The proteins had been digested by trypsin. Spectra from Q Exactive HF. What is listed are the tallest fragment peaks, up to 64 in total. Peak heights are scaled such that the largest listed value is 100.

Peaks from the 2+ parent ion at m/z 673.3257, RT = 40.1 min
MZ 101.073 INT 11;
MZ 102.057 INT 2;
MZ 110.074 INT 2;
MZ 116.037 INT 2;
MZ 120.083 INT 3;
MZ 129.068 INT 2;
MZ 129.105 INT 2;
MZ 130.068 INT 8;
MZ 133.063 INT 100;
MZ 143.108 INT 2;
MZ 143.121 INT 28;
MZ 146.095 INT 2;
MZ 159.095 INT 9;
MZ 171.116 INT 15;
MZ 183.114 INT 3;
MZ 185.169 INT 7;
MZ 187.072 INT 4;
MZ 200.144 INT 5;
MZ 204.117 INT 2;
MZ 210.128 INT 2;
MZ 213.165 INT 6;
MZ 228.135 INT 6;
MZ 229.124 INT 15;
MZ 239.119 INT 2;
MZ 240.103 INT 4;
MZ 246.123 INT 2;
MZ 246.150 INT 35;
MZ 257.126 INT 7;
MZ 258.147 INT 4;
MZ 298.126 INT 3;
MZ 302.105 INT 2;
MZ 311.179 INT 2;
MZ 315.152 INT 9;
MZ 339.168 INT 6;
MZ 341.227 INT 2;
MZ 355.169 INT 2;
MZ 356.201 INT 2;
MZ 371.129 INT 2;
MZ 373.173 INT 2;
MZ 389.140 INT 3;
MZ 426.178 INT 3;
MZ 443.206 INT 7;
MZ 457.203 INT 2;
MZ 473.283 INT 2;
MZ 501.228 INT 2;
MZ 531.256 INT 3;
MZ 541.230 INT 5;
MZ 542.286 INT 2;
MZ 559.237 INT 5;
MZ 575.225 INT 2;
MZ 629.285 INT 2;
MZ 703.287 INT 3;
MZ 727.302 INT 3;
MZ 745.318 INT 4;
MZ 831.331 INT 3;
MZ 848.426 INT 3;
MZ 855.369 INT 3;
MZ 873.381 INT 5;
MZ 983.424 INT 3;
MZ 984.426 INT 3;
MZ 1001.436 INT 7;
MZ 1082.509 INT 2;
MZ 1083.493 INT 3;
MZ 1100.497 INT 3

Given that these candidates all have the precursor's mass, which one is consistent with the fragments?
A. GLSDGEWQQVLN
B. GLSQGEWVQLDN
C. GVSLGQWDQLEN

(A)
Count the b and y ions that match: 8 for A, 2 for B and 2 for C.

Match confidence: secure
Fragment assignments: 133.063 [y1]; 143.121 [a2]; 443.206 [int WQQ]; 1001.436 [b9]; 257.126 [int QQ]; 228.135 [y2-H2O]; 559.237 [b6]; 873.381 [b8]; 541.230 [b6-H2O]; 745.318 [b7]; 258.147 [b3]; 187.072 [int GE]; 984.426 [b9-H2O isotope]; 983.424 [b9-H2O]; 1100.497 [b10]; 727.302 [b7-H2O]; 1083.493 [b10-NH3]; 855.369 [b8-H2O]; 1082.509 [b10-H2O]; 373.173 [b4]